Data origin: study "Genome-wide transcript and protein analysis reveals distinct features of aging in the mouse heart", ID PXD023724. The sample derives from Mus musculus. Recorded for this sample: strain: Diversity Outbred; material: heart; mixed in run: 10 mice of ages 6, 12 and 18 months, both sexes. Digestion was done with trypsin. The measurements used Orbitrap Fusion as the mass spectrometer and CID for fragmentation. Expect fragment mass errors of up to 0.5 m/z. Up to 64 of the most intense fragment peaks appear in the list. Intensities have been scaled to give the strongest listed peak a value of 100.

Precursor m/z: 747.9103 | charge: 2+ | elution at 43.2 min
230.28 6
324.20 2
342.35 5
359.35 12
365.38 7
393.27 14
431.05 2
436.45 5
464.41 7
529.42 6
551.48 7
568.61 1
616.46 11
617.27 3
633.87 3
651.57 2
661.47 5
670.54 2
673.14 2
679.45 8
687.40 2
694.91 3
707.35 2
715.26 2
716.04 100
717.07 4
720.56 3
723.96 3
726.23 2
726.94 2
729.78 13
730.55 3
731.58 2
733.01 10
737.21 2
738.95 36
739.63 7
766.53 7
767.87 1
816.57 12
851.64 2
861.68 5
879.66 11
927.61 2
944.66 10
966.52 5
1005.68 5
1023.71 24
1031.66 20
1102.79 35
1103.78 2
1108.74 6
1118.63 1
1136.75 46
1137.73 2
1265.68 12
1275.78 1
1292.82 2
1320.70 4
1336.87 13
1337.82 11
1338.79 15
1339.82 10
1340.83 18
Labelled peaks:
y3 +PSR: 359.35
y5 +GI: 529.42
y6 +S: 616.46
y8 +SI: 816.57
y9 +Q: 944.66
y10 +S: 1031.66
y11 +A: 1102.79
b1 +[+229.1629]-Y: 393.27
b2 +A: 464.41
b3 +S: 551.48
b4 +Q: 679.45
b5 +S: 766.53
b6 +I: 879.66
b7 +S: 966.52
b8 +G: 1023.71
b9 +I: 1136.75
b11 +PS: 1320.70
y3-17: 342.35
b4-18: 661.47
b6-18: 861.68
b8-18: 1005.68
a2: 436.45
a4: 651.57
a9: 1108.74
precursor-18(2+): 738.95
y6 13C: 617.27
y11 13C: 1103.78
b9 13C: 1137.73
Ranking:
1. [+229.1629]-YASQSISGIPSR (high)
Chemical formula: C62[13C]4H108N17[15N]O21
Calculated monoisotopic mass: 1493.8041 Da
Mass error: +1.3 ppm
Explained intensity: 54%
Bond coverage: 10 of 11